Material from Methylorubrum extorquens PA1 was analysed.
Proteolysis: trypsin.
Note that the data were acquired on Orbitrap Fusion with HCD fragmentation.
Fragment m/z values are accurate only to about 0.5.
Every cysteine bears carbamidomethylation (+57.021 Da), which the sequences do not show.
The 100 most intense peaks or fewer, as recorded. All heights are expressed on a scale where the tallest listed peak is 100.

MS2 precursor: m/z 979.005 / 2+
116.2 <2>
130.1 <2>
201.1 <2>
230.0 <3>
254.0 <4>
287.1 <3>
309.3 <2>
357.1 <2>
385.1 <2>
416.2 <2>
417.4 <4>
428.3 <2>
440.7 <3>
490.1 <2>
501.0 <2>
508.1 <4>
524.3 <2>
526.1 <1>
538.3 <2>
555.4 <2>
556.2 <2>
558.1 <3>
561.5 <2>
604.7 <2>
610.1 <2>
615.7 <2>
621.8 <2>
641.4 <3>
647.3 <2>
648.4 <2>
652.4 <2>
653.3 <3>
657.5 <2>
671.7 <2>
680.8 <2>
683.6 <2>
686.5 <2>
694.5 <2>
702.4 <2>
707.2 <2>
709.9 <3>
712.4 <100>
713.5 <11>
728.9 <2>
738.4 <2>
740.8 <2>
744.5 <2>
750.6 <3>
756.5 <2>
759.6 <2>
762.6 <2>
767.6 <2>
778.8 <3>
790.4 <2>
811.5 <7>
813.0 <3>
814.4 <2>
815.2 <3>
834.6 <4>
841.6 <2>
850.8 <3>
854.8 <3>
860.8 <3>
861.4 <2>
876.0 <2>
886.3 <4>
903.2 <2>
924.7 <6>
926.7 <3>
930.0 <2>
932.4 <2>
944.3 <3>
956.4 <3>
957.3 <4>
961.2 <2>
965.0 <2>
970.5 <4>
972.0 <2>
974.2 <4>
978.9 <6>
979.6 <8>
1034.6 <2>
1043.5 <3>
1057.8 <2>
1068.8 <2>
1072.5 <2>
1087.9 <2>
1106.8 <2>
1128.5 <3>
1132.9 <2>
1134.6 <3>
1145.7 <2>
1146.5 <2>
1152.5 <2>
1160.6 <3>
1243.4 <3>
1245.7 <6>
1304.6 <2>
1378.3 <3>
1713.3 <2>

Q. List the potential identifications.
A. ALSAGSGPDGGYLVPPTIER
Chance of being right: 0.99

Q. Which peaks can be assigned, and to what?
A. 287.1 = y2-NH3; 417.4 = y3; 641.4 = b8; 712.4 = y6; 713.5 = y6 isotope; 811.5 = y7; 924.7 = y8; 1128.5 = b13-H2O; 1146.5 = b13; 1245.7 = b14

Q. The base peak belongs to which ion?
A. For m/z 712.4, the assignment is y6: the last 6 residues (PPTIER), charge 1+.

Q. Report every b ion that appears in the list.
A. b8, b13 and b14.